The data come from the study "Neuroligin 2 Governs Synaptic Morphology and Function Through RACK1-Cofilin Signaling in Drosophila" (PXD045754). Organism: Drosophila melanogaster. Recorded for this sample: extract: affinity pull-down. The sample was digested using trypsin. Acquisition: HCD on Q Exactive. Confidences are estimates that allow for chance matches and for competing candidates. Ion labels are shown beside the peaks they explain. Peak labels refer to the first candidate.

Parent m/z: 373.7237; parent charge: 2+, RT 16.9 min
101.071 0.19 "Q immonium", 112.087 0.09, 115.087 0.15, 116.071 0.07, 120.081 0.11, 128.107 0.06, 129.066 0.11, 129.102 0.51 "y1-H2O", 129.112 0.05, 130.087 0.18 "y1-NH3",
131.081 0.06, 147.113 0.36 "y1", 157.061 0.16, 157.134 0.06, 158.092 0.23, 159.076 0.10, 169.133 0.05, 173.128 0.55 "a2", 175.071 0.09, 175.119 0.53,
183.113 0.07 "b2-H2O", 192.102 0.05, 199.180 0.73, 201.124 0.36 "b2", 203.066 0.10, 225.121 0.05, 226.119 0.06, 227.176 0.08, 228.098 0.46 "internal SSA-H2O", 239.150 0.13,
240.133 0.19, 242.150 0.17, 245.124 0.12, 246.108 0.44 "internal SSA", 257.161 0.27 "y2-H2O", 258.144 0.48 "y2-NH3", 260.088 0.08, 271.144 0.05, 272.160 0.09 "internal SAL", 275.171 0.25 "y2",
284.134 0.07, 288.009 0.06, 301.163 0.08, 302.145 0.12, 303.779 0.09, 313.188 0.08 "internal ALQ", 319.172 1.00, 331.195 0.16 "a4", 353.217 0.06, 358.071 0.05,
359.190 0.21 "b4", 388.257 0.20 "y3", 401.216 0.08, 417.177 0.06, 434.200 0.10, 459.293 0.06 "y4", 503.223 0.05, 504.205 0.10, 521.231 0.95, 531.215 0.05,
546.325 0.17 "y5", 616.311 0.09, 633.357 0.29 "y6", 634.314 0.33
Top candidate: ISSALQK
Certainty: 95%
Other candidates: none in contention
Modifications: none
Elemental formula: C32H59N9O11
Mass error: -0.7 ppm
Backbone bonds with an ion: 6 of 6
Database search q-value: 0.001
Residues the ladder does not order: none